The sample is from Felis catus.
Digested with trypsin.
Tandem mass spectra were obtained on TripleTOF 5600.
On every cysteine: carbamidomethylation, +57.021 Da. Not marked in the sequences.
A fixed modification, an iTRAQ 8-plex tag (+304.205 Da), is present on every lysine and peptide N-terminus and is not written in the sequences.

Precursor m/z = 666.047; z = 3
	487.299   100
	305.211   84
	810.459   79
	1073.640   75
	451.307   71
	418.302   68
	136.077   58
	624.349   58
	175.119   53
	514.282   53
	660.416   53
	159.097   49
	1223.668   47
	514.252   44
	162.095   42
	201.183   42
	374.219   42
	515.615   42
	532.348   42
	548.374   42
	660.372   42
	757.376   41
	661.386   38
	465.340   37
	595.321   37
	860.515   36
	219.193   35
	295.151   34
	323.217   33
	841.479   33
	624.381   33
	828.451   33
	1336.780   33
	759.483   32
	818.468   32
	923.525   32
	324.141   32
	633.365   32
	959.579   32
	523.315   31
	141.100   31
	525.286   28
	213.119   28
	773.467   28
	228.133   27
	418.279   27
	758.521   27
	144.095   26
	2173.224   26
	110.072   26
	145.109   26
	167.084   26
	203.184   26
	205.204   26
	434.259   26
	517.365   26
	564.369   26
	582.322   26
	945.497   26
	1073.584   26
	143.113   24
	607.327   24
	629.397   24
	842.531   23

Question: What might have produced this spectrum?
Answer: LNQLSVNLWHLAQR 0.99

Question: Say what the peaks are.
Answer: 110.07 Imm-H, 175.12 y1, 305.21 intact tag, 374.22 y3, 418.30 b1, 487.30 y4, 532.35 b2, 607.33 y5-17, 624.35 y5, 660.37 parent-17^3, 773.47 b4, 860.52 b5, 923.53 y7, 959.58 b6, 1073.64 b7, 1223.67 y10

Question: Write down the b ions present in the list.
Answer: b1, b2, b4, b5, b6 and b7.